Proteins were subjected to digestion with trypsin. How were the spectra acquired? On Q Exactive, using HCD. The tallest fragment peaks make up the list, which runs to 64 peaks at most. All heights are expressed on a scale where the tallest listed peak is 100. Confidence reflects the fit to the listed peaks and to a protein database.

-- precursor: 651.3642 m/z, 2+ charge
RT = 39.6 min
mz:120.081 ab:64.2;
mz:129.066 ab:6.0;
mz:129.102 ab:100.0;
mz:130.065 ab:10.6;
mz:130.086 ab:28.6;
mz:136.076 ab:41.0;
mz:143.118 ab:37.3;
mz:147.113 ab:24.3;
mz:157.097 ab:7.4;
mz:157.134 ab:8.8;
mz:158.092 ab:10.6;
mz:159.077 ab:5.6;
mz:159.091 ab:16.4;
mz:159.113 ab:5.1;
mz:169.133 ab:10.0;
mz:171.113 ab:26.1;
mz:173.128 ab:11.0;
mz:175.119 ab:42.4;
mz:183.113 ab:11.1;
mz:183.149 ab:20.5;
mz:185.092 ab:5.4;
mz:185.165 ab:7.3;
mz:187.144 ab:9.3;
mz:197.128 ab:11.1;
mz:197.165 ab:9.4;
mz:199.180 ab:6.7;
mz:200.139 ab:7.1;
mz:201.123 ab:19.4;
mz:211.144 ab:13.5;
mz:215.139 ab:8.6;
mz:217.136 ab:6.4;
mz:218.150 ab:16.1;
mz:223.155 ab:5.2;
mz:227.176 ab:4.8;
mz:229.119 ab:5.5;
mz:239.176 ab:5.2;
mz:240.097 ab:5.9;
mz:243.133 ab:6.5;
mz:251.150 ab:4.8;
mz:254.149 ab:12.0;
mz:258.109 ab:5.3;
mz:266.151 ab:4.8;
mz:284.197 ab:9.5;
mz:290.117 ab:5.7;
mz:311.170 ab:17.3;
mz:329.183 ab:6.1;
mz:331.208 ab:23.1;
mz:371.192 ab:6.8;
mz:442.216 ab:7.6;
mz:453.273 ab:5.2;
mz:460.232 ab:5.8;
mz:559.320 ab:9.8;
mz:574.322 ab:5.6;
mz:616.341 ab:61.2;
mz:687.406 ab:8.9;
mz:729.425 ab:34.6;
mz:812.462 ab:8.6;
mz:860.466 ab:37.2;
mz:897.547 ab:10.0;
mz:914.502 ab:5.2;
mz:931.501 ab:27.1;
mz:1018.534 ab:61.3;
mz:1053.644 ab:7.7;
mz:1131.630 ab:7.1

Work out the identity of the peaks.
a2: 143.118
y1-NH3: 158.092
b2: 171.113
y1: 175.119
b3: 284.197
int(SAM): 290.117
y3: 331.208
y5: 559.320
y6: 616.341
y7: 729.425
y8: 860.466
y9: 931.501
y10: 1018.534

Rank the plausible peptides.
1. GLISAMLGVEGVR | 99%

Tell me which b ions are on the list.
b2 and b3.